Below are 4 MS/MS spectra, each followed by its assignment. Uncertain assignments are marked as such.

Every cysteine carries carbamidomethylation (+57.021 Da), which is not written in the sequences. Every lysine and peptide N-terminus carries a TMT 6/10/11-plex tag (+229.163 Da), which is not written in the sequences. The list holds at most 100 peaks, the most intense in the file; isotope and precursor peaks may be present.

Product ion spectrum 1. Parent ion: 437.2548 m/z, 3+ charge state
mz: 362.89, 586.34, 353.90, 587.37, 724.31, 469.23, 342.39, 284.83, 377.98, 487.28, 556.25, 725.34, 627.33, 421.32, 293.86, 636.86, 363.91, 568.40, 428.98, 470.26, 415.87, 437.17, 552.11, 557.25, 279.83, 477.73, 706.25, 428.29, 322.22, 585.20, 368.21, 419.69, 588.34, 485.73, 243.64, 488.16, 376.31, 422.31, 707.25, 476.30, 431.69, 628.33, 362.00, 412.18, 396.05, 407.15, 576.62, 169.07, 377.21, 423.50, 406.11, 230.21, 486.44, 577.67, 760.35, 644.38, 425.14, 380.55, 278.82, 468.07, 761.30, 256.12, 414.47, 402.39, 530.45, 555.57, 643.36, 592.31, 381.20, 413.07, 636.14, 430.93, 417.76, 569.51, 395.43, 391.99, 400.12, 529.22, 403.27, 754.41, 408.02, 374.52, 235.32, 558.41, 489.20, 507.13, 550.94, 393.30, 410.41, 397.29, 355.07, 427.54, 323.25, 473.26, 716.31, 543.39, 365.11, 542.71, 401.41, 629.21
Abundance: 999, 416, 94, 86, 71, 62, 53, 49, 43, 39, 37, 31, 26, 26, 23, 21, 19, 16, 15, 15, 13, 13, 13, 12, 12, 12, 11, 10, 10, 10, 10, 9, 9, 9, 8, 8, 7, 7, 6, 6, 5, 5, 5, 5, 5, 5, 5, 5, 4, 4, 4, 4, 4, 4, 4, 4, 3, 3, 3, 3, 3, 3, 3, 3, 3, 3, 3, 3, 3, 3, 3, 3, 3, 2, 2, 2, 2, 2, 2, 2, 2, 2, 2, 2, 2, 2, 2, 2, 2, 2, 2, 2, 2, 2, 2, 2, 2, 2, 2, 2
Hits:
1. AVSVPASFFR (almost certain)
PTMs: only the fixed ones; Formula: C59[13C]4H97N14[15N]O15; Neutral mass: 1308.743 Da
Matched peaks: 556.25 [y(4)]; 627.33 [y(5)]; 724.31 [y(6)]; 362.89 [y(6)++]; 487.28 [b(3)]; 586.34 [b(4)]; 342.39 [b(5)++]; 377.98 [b(6)++]; 421.32 [b(7)++]; 353.90 [y(6)-H2O++]; 488.16 [b(3) isotope]; 557.25 [y(4) isotope]; 587.37 [b(4) isotope]; 628.33 [y(5) isotope]; 725.34 [y(6) isotope]

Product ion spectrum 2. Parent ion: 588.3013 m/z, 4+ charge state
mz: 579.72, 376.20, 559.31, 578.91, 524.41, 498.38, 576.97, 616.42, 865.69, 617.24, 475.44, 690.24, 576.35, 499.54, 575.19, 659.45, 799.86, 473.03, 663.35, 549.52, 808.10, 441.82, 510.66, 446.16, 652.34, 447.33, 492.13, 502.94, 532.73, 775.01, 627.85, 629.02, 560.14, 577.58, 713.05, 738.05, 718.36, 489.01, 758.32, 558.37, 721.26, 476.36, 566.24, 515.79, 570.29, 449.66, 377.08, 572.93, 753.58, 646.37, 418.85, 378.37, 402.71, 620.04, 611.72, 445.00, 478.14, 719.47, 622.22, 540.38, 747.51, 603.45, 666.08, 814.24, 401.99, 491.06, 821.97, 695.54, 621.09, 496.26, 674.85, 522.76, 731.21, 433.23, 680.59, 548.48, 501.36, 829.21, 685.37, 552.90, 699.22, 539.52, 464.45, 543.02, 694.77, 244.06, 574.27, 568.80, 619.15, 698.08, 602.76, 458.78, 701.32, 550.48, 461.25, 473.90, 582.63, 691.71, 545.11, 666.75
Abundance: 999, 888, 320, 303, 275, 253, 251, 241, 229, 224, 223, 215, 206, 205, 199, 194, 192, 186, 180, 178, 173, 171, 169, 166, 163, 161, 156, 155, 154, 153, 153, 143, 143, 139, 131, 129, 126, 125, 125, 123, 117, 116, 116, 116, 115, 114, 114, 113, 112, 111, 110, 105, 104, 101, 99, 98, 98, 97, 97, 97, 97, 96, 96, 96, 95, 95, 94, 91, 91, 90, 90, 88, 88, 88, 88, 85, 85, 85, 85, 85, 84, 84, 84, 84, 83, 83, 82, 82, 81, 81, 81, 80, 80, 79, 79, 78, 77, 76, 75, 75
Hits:
1. FVVDLSDQVAPTDIEEGMR (more likely than not)
Neutral mass: 2349.176 Da
Matched peaks: 492.13 [y(4)]; 524.41 [y(9)++]; 559.31 [y(10)++]; 865.69 [b(14)++]

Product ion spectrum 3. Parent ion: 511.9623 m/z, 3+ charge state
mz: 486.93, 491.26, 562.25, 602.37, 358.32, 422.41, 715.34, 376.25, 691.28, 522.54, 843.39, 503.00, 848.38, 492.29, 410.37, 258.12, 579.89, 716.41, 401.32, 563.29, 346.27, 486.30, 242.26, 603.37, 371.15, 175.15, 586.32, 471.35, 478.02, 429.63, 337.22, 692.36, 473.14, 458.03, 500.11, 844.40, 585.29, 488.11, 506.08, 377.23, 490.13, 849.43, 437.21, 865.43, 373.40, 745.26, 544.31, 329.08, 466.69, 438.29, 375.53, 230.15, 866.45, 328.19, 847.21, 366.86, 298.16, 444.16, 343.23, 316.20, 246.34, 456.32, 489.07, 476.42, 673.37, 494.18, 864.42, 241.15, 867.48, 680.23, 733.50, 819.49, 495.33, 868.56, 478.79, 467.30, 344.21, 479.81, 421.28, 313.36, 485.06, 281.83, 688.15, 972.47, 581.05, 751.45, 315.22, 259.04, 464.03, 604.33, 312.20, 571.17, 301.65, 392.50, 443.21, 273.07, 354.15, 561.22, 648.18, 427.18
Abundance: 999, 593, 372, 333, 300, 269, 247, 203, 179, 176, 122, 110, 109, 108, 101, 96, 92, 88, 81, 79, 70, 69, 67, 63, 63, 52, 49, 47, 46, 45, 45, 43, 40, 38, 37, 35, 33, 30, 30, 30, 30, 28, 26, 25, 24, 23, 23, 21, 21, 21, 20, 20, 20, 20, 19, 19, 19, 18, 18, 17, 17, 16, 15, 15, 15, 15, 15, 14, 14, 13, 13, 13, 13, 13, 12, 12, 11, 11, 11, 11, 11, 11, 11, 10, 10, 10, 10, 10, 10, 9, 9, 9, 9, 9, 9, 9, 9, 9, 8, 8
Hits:
1. AGLMLQEADK (almost certain)
PTMs: only the fixed ones; Formula: C61[13C]8H118N14[15N]2O20S; Neutral mass: 1532.865 Da
Matched peaks: 376.25 [y(1)]; 491.26 [y(2)]; 562.25 [y(3)]; 691.28 [y(4)]; 346.27 [y(4)++]; 410.37 [y(5)++]; 466.69 [y(6)++]; 471.35 [b(3)]; 602.37 [b(4)]; 715.34 [b(5)]; 358.32 [b(5)++]; 843.39 [b(6)]; 422.41 [b(6)++]; 486.93 [b(7)++]; 522.54 [b(8)++]; 473.14 [y(2)-H2O]; 544.31 [y(3)-H2O]; 401.32 [y(5)-H2O++]; 579.89 [b(9)++ or y(8)-H2O++]; 377.23 [y(1) isotope]; 492.29 [y(2) isotope]; 563.29 [y(3) isotope]; 603.37 [b(4) isotope]; 692.36 [y(4) isotope]; 716.41 [b(5) isotope]; 844.40 [b(6) isotope]

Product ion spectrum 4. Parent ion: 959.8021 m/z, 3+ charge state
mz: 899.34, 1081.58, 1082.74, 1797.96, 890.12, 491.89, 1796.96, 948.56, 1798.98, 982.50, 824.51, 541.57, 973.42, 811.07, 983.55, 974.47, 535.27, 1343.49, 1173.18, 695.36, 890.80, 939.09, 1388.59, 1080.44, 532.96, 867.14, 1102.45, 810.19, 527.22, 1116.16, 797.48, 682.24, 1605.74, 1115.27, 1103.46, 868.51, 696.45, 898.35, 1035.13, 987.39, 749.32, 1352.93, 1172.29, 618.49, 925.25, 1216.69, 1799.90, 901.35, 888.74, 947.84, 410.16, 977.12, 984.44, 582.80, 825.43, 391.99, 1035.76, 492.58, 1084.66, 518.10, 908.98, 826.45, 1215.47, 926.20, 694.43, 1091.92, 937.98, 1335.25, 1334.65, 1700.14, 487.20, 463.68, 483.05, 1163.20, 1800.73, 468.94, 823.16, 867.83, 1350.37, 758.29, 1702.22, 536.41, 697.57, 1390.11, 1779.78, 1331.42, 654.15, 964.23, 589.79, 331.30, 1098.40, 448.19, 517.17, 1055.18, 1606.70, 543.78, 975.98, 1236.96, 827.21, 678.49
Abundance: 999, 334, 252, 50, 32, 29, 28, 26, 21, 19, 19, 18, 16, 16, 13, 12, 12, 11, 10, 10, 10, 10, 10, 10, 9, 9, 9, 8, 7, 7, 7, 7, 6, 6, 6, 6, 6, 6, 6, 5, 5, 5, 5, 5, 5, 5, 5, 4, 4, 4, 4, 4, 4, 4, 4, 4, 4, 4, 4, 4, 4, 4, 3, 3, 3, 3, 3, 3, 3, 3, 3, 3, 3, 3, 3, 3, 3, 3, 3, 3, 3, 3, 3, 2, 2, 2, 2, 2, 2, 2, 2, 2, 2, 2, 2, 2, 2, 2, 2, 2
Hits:
1. TTTYTQGVPPSQGDLEYQM(ox)STTAR (about even)
Neutral mass: 2876.384 Da
Matched peaks: 1796.96 [y(16)]; 899.34 [y(16)++]; 948.56 [y(17)++]; 491.89 [b(7)++]; 1081.58 [b(8)]; 890.12 [y(16)-H2O++]; 1082.74 [b(8) isotope]

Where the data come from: This sample is of Homo sapiens origin. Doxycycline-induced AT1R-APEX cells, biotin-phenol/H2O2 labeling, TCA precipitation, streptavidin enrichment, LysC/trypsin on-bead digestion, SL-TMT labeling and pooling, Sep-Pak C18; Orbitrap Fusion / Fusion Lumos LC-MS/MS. Enzymatic digestion was performed using trypsin. Fragmentation mode: CID. Expect fragment mass errors of up to 0.5 m/z.